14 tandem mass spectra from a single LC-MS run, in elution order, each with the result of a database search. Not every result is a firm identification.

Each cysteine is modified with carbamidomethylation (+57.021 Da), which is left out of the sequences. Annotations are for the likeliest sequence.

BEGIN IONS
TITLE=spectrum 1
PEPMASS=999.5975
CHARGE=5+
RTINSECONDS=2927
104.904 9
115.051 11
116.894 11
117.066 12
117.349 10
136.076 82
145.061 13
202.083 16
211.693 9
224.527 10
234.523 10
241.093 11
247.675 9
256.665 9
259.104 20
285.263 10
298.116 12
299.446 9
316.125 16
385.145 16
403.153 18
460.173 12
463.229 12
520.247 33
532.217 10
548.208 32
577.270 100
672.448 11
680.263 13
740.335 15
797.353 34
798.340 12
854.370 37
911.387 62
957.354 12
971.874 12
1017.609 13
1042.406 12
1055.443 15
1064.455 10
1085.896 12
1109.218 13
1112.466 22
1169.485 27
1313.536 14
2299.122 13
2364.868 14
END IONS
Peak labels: no assignments
Rank 1: no reliable match

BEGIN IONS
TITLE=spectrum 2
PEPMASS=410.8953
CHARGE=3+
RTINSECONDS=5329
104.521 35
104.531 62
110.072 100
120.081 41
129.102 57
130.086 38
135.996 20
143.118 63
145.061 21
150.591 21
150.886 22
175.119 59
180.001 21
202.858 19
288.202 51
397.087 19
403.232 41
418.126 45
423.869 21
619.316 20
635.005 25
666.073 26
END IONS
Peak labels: 175.119 y1, 288.202 y2, 403.232 y3, 145.061 a2, 120.081 immonium F
Rank 1: DGRPVFRDLR 65%

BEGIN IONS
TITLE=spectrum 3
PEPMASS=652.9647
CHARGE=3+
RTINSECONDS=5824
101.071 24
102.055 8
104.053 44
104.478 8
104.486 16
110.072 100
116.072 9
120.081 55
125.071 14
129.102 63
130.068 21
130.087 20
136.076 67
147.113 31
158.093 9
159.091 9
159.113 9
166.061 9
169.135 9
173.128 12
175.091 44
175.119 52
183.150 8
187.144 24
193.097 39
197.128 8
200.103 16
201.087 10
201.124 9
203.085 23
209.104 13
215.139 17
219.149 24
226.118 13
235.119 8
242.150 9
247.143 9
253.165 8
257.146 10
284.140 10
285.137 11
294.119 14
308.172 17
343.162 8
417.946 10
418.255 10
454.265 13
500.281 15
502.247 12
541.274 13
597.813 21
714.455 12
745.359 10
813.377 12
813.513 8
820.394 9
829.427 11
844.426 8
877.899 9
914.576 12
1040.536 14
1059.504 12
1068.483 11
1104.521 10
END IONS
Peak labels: 175.119 y1, 418.255 y3, 541.274 y10^2+, 597.813 y11^2+, 813.377 y15^2+, 877.899 y16^2+, 203.085 b2, 158.093 y1-17, 745.359 y7-17, 844.426 y8-17, 175.091 a2, 242.150 int VAA, 343.162 int NDL, 102.055 immonium E, 104.053 immonium M, 136.076 immonium Y
Rank 1: MAESDNDLGYVAASDSRR 90%

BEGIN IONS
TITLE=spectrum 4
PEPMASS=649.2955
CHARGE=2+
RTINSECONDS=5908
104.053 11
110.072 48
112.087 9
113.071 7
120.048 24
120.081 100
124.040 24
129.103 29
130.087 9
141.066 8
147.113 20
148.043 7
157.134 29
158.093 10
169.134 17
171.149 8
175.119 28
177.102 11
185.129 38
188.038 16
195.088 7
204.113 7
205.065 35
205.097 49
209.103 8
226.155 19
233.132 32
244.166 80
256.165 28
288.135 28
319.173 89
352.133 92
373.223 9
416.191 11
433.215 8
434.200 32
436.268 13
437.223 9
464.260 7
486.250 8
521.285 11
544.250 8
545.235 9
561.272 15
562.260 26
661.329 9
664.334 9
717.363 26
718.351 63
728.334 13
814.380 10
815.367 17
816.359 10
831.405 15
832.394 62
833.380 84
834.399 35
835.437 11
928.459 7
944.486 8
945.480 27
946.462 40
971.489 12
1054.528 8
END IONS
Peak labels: 147.113 y1, 129.103 y1-18, 130.087 y1-17
Rank 1: QVEAYASDAESK 25%
Probable co-eluting peptide: ALAAHGISFGEPK, 2+, precursor 649.35. Ions: 185.129 b2, 244.166 y2, 256.165 b3, 464.260 b5, 521.285 b6, 664.334 y6, 971.489 y9, 1054.528 b11

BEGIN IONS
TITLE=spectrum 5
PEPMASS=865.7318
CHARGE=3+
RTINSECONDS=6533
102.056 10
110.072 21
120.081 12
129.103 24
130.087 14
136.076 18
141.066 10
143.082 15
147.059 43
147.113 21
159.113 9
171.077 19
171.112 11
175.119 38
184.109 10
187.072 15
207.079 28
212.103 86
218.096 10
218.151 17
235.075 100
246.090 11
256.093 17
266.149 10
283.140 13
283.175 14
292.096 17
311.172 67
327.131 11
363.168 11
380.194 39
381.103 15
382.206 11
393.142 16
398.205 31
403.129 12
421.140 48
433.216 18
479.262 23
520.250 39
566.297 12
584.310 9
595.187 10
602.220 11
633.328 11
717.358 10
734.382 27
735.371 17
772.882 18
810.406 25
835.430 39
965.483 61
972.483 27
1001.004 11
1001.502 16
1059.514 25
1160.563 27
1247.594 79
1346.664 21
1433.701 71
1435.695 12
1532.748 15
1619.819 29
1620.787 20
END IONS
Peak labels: no assignments
Rank 1: no confident match

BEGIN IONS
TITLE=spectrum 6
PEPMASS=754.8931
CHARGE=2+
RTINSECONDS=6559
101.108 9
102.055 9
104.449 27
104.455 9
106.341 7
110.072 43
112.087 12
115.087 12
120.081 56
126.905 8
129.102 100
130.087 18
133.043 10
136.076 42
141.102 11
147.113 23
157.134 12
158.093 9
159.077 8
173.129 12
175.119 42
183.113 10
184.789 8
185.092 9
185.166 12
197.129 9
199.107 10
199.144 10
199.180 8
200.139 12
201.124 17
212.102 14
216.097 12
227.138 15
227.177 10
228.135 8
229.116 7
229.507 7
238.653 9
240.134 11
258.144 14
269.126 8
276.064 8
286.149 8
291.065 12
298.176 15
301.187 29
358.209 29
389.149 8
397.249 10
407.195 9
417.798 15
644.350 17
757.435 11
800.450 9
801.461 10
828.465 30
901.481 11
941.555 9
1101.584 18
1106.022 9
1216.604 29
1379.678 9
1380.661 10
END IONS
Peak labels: no assignments
Rank 1: no confident match

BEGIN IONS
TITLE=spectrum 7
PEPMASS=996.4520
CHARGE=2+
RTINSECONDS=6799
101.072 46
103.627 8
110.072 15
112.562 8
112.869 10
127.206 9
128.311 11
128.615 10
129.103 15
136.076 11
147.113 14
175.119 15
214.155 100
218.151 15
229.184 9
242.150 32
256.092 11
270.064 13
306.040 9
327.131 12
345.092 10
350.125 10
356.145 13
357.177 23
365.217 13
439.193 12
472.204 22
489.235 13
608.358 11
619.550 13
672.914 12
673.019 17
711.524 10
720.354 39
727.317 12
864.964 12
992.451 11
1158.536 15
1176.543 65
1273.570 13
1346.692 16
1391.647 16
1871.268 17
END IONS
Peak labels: no assignments
Rank 1: none found

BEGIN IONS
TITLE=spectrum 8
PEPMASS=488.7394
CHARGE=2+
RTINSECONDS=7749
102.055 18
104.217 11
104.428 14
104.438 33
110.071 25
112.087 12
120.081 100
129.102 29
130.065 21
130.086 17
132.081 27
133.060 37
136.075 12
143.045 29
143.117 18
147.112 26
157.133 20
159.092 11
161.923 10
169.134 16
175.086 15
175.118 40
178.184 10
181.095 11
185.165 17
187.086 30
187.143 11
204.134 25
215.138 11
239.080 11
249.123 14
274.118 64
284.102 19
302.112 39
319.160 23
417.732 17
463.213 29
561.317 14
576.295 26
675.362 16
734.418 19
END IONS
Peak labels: no assignments
Rank 1: unidentified

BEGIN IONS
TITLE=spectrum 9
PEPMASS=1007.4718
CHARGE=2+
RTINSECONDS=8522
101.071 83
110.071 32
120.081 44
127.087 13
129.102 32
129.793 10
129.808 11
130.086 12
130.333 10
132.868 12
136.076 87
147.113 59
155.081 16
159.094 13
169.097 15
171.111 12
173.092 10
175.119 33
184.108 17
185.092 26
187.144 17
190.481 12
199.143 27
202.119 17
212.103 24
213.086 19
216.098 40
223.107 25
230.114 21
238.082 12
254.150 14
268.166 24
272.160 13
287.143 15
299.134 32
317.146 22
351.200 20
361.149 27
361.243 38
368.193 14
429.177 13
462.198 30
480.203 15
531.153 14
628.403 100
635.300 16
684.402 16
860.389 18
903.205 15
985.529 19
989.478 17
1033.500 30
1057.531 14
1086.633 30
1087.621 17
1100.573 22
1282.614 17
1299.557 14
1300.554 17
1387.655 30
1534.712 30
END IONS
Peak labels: no assignments
Rank 1: unknown

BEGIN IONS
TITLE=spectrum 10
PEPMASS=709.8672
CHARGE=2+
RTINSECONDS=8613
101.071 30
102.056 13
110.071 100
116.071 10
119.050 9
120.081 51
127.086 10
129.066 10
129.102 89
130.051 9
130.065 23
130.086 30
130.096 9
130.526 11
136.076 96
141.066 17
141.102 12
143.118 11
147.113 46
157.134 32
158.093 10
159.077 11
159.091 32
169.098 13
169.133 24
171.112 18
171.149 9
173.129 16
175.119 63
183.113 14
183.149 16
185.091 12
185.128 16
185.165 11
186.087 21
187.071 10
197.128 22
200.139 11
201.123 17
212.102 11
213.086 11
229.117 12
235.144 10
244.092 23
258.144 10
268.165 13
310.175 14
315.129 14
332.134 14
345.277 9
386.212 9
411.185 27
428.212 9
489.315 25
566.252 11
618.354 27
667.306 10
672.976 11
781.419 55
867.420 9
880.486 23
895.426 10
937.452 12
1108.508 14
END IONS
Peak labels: no assignments
Rank 1: unknown

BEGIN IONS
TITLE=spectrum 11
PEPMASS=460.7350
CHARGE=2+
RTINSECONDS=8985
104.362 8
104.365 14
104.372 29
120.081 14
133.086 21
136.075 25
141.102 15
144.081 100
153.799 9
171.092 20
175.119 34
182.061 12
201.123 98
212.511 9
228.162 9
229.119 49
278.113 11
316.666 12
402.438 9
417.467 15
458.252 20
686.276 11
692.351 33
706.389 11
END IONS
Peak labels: no assignments
Rank 1: no reliable match

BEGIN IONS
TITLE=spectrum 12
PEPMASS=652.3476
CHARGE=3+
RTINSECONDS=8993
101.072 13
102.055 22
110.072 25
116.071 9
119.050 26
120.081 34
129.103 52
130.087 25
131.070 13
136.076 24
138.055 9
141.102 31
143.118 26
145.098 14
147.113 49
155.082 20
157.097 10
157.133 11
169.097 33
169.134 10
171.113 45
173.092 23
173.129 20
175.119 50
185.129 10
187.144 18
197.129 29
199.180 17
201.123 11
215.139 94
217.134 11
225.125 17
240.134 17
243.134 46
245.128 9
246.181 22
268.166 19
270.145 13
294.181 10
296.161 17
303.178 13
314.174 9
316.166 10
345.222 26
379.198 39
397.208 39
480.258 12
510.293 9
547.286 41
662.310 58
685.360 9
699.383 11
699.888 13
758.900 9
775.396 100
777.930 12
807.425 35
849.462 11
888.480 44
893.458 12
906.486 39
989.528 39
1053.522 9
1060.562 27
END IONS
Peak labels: no assignments
Rank 1: no reliable match
Seems to contain ions of: ELATIIDSDAVR, 2+, precursor 651.85. Ions: 175.119 y1, 243.134 b2, 314.174 b3, 345.222 y3, 547.286 y5, 662.310 y6, 775.396 y7, 888.480 y8, 989.528 y9, 1060.562 y10

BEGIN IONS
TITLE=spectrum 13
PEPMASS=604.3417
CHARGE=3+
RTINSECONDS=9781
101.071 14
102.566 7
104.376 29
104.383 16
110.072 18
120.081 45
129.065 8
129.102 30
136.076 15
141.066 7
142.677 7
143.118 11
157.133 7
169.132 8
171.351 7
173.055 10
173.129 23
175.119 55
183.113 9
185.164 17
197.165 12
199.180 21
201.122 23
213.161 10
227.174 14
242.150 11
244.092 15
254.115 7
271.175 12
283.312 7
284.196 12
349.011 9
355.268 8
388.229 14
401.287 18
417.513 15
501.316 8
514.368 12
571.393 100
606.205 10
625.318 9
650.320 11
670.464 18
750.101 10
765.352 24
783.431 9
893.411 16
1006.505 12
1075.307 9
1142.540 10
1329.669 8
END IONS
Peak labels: no assignments
Rank 1: none found
Seems to contain ions of: KLLDQGQAGDNVGILLR, 3+, precursor 604.01. Ions: 175.119 y1, 355.268 b3, 401.287 y3, 514.368 y4, 571.393 y5, 670.464 y6, 783.431 b7

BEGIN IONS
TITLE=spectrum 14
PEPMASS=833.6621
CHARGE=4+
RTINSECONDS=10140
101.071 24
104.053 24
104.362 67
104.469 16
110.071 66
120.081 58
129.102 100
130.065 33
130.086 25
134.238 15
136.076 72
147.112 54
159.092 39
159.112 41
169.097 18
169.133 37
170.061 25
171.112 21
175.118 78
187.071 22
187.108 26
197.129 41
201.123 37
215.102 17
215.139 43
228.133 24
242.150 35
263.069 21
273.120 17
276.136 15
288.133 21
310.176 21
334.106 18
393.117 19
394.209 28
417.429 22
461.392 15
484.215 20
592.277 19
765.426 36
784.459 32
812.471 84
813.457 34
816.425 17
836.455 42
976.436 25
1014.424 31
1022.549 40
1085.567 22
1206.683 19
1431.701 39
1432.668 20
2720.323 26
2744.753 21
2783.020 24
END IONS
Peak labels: no assignments
Rank 1: unassigned

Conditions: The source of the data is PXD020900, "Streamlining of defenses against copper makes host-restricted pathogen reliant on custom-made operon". Source species: Bordetella bronchiseptica. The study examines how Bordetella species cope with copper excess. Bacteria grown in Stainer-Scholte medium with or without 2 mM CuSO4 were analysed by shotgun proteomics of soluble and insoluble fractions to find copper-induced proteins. Recorded for this sample: material: cells; medium: Stainer-Scholte medium. Enzyme used for proteolysis: trypsin. Acquisition was done on Q Exactive.